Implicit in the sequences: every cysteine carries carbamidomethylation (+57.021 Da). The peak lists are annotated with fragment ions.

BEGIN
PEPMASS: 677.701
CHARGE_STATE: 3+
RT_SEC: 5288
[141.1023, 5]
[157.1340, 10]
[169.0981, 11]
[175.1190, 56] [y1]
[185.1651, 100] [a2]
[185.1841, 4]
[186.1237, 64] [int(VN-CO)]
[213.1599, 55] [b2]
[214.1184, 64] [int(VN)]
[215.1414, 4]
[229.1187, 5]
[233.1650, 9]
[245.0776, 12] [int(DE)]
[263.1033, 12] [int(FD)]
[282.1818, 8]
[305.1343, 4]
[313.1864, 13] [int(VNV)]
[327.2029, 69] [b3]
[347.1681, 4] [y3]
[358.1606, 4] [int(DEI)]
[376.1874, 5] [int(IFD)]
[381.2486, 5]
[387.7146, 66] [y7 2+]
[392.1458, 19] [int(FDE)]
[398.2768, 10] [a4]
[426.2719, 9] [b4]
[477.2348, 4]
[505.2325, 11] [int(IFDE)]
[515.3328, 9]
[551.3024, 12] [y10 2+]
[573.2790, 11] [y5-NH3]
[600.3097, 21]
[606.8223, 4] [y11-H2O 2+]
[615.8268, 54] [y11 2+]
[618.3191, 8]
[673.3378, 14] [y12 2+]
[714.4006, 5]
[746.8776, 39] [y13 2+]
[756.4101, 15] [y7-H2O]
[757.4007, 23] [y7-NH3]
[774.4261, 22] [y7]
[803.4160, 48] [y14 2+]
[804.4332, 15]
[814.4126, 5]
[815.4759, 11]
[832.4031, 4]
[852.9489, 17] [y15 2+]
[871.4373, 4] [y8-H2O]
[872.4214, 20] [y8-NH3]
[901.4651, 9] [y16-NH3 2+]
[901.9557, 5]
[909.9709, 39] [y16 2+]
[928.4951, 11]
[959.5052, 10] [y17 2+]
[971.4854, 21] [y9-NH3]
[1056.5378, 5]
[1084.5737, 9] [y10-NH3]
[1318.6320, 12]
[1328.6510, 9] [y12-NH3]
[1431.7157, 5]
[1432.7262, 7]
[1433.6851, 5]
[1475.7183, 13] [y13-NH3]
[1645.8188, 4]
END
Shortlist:
1) IVNVIFDEIVDALSRGDR: confident, 99%
Modified residues: none
Calculated mass: 2030.0797 Da
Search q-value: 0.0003
Source protein: Integration host factor subunit beta (ihfB, A0A1I7MV23)
Position in protein: 25-42
Neutral mass: 2030.081 Da
Order not fixed by the main ion series: I9-D11, A12-R15, G16-D17

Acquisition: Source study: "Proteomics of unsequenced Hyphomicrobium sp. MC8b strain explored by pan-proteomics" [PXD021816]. The biological source of the sample is Hyphomicrobium sp. MC8b. The sample: strain: MC8b; material: cells; medium: mineral minimal medium; time: exponential phase; genome: PRJEB40967. Proteolysis was carried out with trypsin. Tandem mass spectra were obtained on Q Exactive HF.